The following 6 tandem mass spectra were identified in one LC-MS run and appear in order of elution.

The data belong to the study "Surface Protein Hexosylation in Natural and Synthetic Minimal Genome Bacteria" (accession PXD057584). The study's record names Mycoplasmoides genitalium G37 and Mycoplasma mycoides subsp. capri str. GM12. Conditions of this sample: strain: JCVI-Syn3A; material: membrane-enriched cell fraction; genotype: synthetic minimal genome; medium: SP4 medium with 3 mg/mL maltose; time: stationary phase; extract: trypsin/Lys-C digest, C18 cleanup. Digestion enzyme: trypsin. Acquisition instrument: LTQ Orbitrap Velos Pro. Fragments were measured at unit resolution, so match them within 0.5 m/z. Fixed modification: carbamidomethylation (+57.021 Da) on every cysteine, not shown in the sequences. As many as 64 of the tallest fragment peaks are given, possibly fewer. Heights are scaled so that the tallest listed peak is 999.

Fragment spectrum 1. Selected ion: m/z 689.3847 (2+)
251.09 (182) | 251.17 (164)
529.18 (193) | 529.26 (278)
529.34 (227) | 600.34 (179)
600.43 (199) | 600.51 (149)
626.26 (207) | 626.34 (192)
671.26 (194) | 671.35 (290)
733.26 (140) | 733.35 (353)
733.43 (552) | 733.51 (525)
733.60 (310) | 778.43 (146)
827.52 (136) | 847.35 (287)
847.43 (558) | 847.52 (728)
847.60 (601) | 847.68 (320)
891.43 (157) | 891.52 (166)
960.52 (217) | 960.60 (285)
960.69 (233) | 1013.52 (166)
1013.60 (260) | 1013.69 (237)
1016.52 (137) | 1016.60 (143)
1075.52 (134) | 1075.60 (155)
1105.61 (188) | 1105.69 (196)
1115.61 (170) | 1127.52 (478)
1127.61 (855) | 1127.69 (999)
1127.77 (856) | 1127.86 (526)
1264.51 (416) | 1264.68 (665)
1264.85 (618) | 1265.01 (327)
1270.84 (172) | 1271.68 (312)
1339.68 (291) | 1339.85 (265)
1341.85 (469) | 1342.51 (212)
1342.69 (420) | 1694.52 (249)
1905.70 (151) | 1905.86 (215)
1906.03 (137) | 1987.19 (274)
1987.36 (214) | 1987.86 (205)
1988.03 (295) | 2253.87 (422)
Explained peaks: 600.43 = y6, 827.52 = y8 +NI, 1013.60 = y10 +DA, 1127.69 = y11 +N, 1264.68 = y12 +H, 251.09 = b2 +IH, 778.43 = b7, 891.52 = b8 +L, 1075.60 = b10 +AL, 1115.61 = b11-NH3
Proposed peptide: IHNDANILALGAR
Probability: 0.90

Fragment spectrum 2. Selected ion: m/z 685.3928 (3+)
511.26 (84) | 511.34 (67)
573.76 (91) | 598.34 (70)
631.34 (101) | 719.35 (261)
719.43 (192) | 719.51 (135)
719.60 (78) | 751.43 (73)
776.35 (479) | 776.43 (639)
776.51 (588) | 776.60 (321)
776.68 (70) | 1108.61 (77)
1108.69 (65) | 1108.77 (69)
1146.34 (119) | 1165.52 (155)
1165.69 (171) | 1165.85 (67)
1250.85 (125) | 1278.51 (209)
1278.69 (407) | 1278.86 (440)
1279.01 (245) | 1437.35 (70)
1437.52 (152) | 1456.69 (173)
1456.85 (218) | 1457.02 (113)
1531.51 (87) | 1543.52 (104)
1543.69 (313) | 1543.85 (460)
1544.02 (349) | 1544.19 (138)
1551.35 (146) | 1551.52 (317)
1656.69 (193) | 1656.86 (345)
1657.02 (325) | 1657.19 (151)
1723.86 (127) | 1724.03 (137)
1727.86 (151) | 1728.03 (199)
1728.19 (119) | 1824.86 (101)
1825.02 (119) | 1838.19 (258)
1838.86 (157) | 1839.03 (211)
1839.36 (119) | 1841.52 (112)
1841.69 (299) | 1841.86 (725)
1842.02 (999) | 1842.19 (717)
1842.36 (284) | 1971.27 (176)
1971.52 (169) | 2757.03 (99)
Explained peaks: 719.35 = y6, 776.43 = y7 +G, 1456.85 = y13, 1543.85 = y14 +S, 1656.86 = y15 +L, 1728.03 = y16 +A, 1842.02 = y17 +N, 511.26 = b5, 598.34 = b6 +S, 1165.69 = b11, 1278.86 = b12 +L, 1825.02 = y17-NH3, 631.34 = b12-NH3++ or b12-H2O++
Proposed peptide: VINALSKPIDNLGPINFTK
Probability: 0.90

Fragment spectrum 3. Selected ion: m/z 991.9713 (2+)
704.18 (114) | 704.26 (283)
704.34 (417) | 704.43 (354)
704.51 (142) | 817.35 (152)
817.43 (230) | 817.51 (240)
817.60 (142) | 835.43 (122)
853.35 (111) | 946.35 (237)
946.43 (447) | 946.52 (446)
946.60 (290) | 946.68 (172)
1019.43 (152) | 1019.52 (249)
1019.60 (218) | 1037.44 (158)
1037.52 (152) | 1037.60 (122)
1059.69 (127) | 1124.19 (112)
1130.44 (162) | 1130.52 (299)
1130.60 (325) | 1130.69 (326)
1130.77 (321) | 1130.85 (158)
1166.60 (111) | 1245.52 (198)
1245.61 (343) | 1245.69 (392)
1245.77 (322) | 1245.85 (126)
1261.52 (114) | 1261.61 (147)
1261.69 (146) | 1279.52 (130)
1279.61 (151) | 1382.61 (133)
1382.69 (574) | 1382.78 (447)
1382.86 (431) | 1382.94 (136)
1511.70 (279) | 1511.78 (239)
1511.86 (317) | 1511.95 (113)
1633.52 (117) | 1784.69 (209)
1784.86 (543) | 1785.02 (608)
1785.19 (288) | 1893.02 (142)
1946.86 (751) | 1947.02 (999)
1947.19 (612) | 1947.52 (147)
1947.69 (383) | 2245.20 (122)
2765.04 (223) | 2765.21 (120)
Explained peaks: 704.34 = y5, 817.51 = y6 +I, 946.43 = y7 +E, 1059.69 = y8 +I, 1130.69 = y9 +A, 1245.69 = y10 +D, 1382.69 = y11 +H, 1511.86 = y12 +E, 853.35 = b7, 1037.44 = b9 +AI, 1166.60 = b10 +E, 1279.61 = b11 +I, 835.43 = b7-H2O, 1019.52 = b9-H2O, 1261.61 = b11-H2O
Proposed peptide: EGWVEHDAIEIWNTQR
Probability: 0.99

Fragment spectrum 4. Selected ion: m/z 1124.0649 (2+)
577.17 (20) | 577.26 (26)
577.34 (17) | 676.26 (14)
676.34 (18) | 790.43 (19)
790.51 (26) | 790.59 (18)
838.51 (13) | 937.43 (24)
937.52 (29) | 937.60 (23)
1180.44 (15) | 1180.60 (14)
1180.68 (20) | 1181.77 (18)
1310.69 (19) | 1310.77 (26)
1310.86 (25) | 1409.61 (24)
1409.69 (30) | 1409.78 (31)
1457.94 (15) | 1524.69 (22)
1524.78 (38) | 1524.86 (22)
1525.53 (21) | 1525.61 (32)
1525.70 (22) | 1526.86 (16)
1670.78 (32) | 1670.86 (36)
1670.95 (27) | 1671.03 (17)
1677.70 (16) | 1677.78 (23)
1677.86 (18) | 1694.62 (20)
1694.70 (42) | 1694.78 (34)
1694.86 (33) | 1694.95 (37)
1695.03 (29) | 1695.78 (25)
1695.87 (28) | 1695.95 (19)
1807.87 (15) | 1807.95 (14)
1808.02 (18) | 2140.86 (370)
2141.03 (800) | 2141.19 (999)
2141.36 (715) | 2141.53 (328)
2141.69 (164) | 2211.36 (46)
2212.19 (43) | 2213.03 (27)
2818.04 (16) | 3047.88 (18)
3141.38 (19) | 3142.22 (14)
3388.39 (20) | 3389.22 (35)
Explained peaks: 577.26 = y5, 676.34 = y6 +V, 790.51 = y7 +N, 937.52 = y8 +F, 1180.68 = y10 +NE, 1409.78 = y12 +TQ, 1524.78 = y13 +D, 1694.70 = y15 +GL, 838.51 = b8, 1310.77 = b12, 1457.94 = b13 +F, 1670.86 = b15 +NV, 1677.78 = y15-NH3
Proposed peptide: LVNIIGLDTQNEFNVDNNSK
Probability: 0.90

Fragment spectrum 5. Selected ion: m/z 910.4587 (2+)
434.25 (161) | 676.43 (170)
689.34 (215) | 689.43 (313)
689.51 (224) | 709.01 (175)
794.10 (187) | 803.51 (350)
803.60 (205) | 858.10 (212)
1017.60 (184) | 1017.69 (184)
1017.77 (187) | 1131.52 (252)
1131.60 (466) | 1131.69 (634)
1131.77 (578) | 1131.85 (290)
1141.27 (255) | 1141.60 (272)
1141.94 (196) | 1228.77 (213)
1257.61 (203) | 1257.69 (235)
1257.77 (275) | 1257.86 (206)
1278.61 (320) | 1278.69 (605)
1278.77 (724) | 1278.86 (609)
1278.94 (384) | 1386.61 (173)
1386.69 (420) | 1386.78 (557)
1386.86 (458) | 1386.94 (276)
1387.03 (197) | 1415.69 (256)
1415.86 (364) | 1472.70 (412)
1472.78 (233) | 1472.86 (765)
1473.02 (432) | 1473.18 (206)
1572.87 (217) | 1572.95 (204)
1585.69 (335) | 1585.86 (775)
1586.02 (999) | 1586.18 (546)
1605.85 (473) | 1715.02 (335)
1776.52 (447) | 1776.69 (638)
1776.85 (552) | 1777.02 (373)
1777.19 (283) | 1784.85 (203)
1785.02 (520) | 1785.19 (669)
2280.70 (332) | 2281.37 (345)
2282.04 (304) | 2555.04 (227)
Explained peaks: 434.25 = y3 +WTK, 676.43 = y5 +LE, 1017.77 = y8 +INN, 1131.69 = y9 +N, 1278.77 = y10 +F, 1415.86 = y11 +H, 1472.86 = y12 +G, 1586.02 = y13 +I, 689.43 = b6, 803.51 = b7 +N, 1257.77 = b11, 1386.78 = b12 +E, 1572.87 = b13 +W
Proposed peptide: YAIGHFNINNLEWTK
Probability: 0.90

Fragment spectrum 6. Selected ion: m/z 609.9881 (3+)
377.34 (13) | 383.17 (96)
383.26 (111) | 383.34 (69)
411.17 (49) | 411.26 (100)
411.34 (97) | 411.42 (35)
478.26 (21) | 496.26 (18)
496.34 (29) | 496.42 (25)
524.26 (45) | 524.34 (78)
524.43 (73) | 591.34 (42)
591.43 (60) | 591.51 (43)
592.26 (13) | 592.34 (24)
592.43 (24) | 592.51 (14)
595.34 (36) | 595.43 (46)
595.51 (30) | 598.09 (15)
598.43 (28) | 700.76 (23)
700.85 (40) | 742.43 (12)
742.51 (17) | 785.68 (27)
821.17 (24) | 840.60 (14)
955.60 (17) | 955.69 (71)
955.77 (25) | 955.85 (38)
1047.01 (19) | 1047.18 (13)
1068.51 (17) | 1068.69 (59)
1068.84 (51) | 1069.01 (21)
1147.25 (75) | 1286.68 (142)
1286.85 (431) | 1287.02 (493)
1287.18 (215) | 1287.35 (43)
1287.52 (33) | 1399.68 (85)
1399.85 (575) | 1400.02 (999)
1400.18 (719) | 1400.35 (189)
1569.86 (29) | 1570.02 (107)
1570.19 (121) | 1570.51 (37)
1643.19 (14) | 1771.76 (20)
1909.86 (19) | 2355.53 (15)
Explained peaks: 840.60 = y8, 955.69 = y9 +D, 478.26 = y9++, 1068.69 = y10 +I, 1287.02 = y12 +AF, 1400.02 = y13 +I, 700.85 = y13++, 1570.19 = y15 +GI, 785.68 = y15++, 411.26 = b4-H2O, 595.43 = b6-H2O
Proposed peptide: EEGIIAFIDGDGLHITK
Probability: 0.90